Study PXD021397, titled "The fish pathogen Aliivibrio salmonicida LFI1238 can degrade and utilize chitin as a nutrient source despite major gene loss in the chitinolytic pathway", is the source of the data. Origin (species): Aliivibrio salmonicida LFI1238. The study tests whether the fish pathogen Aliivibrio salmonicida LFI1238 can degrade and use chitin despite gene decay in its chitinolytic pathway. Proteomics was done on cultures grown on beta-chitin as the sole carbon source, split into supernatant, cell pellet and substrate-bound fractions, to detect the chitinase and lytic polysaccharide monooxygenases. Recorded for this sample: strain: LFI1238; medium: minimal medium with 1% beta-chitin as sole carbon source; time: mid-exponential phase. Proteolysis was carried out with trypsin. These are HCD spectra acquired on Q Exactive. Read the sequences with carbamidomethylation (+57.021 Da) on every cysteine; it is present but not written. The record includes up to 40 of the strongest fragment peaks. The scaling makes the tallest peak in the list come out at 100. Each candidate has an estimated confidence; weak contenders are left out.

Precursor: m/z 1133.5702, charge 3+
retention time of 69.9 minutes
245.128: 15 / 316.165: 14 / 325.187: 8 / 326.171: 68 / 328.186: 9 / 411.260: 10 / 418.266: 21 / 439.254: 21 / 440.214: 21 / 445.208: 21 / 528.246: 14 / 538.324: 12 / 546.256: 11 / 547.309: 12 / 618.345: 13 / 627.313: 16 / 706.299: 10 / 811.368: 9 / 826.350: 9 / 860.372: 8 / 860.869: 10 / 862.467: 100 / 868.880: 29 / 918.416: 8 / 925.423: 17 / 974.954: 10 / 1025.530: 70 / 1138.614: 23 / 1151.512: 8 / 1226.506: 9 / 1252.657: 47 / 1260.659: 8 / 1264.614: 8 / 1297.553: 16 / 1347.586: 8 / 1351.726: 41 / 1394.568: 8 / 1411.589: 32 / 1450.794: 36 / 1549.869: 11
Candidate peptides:
- GQDDGIM(ox)EQHGINPIDIVVVNLYPFAETVAK - 0.90
Modifications: oxidation on M7; Formula: C151H236N38O49S; Theoretical neutral mass: 3397.6864 Da; Mass error: +0.7 ppm; Bonds covered: 14 of 30; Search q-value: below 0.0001; Species: Aliivibrio salmonicida; Order taken from the database: G1-I12, P14-I15, P24-F25, T28-K31
Fragment assignments: 245.128 = int PF, 316.165 = int PFA, 325.187 = int INP, 326.171 = int PID, 328.186 = int DIV, 418.266 = y4+, 439.254 = int PIDI, 440.214 = int NPID, 445.208 = int PFAE, 538.324 = int PIDIV, 546.256 = int PFAET, 547.309 = y5+, 618.345 = y6+, 706.299 = b13++, 811.368 = b15++, 860.372 = b16-NH3++, 860.869 = b16-NH3++ 13C, 862.467 = y8+, 868.880 = b16++, 925.423 = b17++, 974.954 = b18++, 1025.530 = y9+, 1138.614 = y10+, 1252.657 = y11+, 1297.553 = b12+, 1347.586 = b13-CH4SO+, 1351.726 = y12+, 1394.568 = b13-NH3+, 1411.589 = b13+, 1450.794 = y13+, 1549.869 = y14+